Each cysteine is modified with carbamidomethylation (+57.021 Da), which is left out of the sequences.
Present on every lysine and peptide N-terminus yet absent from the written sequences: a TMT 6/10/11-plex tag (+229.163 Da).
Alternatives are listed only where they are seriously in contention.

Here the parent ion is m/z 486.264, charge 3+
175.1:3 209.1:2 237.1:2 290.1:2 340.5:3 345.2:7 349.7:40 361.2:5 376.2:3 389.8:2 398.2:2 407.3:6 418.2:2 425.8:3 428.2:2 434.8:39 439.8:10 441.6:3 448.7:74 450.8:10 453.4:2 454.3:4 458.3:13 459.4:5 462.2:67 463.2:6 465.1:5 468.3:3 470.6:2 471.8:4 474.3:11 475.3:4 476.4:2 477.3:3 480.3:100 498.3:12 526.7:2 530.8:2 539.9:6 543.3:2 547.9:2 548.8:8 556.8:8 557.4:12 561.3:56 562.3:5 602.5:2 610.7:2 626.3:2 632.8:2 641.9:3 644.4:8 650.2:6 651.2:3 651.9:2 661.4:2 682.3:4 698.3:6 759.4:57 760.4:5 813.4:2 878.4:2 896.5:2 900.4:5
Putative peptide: DLVSDHVTWR
Match confidence: 99%
Calculated mass: 1455.7673 Da
Share of listed intensity explained: 79%
Bonds covered: 9 of 9
Protein's organism: Homo sapiens
Precursor neutral mass: 1455.770 Da
Order not shown by the fragments: none
Annotation: 175.1 -> y1, 361.2 -> y2, 462.2 -> y3, 561.3 -> y4, 698.3 -> y5, 349.7 -> y5 2+, 813.4 -> y6, 407.3 -> y6 2+, 900.4 -> y7, 450.8 -> y7 2+, 556.8 -> y9 2+, 345.2 -> b1, 458.3 -> b2, 557.4 -> b3, 644.4 -> b4, 759.4 -> b5, 896.5 -> b6, 448.7 -> b6 2+, 498.3 -> b7 2+, 548.8 -> b8 2+, 641.9 -> b9 2+, 626.3 -> b4-H2O, 439.8 -> b6-H2O 2+, 480.3 -> prec-H2O 3+, 459.4 -> b2 M+1, 463.2 -> y3 M+1, 562.3 -> y4 M+1, 760.4 -> b5 M+1

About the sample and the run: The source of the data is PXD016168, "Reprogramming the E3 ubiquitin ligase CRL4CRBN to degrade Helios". The biological material was derived from Homo sapiens. Sample details: run type: fraction series; strain: Jurkat; material: cells; health: T-cell acute lymphoblastic leukemia cell line; time: 4 hours; tmt channels: vehicle (DMSO) x3, ALV1 1 µM, ALV2 1 µM; fraction: 4. Protein cleavage by trypsin. Instrument: Orbitrap Fusion Lumos; fragmentation: CID. Fragment m/z values are accurate only to about 0.5.